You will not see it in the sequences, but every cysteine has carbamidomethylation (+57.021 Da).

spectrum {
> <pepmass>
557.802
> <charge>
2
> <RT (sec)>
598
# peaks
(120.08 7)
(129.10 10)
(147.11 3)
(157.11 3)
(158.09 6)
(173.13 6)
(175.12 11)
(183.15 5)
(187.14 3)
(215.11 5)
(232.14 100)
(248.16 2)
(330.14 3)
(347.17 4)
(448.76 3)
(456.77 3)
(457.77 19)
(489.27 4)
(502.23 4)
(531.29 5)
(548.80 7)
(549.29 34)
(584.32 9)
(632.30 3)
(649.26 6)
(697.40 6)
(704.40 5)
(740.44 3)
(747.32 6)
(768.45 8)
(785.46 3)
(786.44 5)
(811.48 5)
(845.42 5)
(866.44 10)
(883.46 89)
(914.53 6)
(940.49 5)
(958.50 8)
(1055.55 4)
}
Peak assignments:
175.12 y1 +R
232.14 y2 +G
347.17 y3 +N[Deamidated]
531.29 y5 +LA
845.42 y8 +NAE
958.50 y9 +L
584.32 b5
697.40 b6 +L
768.45 b7 +A
883.46 b8 +N[Deamidated]
940.49 b9 +G
157.11 y1-H2O
158.09 y1-NH3
215.11 y2-NH3
330.14 y3-NH3
866.44 b8-NH3
740.44 a7
548.80 precursor-H2O 2+
549.29 precursor-NH3 2+
Interpretation: RLNAELAN[Deamidated]GR [very strong, 99%]
Modifications: deamidation on N8
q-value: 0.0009
Stretches of unproven order: N3-E5

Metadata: The protease used was trypsin. The experiment used HCD for fragmentation.